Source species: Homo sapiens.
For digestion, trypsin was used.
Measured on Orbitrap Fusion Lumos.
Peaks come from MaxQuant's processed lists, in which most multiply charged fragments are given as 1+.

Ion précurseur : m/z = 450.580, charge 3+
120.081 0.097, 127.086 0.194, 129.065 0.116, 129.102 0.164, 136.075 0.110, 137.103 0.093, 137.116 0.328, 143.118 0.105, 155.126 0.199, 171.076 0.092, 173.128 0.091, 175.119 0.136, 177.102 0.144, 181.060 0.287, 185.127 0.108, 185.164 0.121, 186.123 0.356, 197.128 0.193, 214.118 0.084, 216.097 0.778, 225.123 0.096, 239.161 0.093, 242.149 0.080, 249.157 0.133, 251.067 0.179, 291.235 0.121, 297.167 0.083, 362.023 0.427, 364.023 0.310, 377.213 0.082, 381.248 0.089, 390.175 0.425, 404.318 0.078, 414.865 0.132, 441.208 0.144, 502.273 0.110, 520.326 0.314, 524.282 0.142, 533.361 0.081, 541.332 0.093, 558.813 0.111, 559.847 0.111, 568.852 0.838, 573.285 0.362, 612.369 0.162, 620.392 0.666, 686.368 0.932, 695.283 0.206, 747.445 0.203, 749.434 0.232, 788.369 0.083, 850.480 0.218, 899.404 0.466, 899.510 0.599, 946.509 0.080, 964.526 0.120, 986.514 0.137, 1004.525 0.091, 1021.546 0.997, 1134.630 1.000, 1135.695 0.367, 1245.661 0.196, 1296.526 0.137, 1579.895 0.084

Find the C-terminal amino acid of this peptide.
Lysine, K.

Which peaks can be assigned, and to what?
- y1+, 155.126
- y2+, 291.235
- y3+, 404.318
- y4+, 533.361
- y5+, 620.392
- y6+, 749.434
- y7+, 850.480
- y8+, 964.526
- y9+, 1021.546
- y10+, 1134.630
- b2+, 216.097
- y1-H2O+, 137.116
- y8-H2O+, 946.509
- y9-NH3+, 1004.525
- y9-H2O++, 502.273
- y10-H2O++, 558.813
- y11-NH3+, 1245.661

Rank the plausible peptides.
SQIGNTESELK[Label:13C(6)15N(2)]K[Label:13C(6)15N(2)]
How sure: secure, 99%

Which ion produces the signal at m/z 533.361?
The peak at m/z 533.361 comes from y4+, that is, the last 4 residues (ELKK), charge 1+.

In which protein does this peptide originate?
Ganglioside-induced differentiation-associated protein 1 (GDAP1, Q8TB36), residues 162 to 173.

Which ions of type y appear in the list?
y1, y2, y3, y4, y5, y6, y7, y8, y9 and y10.

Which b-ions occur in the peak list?
b2.